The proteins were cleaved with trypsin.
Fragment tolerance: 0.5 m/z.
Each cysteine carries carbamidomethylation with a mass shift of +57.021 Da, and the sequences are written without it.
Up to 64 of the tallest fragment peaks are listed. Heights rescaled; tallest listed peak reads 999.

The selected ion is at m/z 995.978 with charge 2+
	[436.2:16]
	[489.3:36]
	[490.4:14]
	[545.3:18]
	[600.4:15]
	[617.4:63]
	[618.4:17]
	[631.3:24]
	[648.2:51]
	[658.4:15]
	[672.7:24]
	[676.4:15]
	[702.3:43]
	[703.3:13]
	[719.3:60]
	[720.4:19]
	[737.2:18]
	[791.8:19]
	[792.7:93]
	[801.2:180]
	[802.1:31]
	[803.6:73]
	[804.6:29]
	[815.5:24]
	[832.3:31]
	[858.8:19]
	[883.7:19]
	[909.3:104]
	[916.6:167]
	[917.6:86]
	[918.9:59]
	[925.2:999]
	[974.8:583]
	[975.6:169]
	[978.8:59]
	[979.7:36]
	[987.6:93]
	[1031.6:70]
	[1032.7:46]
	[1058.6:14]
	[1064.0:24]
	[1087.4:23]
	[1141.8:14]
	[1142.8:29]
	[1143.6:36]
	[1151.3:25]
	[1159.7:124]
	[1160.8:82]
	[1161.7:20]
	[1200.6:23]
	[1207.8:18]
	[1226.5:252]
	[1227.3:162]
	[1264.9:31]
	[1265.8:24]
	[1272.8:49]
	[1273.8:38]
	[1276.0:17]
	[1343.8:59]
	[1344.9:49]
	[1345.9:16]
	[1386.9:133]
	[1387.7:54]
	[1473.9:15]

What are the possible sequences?
[+43.0058]-MTDQEAIQDLWQWRK (85%)

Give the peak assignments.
[(801.2, "y_12²⁺"), (916.6, "y_6"), (1159.7, "y_8"), (909.3, "y_14²⁺"), (917.6, "y_6 iso1"), (1160.8, "y_8 iso1"), (803.6, "y_5"), (1031.6, "y_7"), (617.4, "y_4"), (719.3, "b_6"), (1343.8, "y_10"), (648.2, "b_5"), (1344.9, "y_10 iso1"), (1272.8, "y_9"), (1032.7, "y_7 iso1"), (702.3, "b_6-NH3"), (1273.8, "y_9 iso1"), (489.3, "y_3"), (832.3, "b_7"), (804.6, "y_5 iso1"), (672.7, "y_10²⁺"), (815.5, "b_7-NH3"), (631.3, "b_5-NH3"), (720.4, "b_6 iso1"), (618.4, "y_4 iso1"), (490.4, "y_3 iso1"), (703.3, "b_6-NH3 iso1")]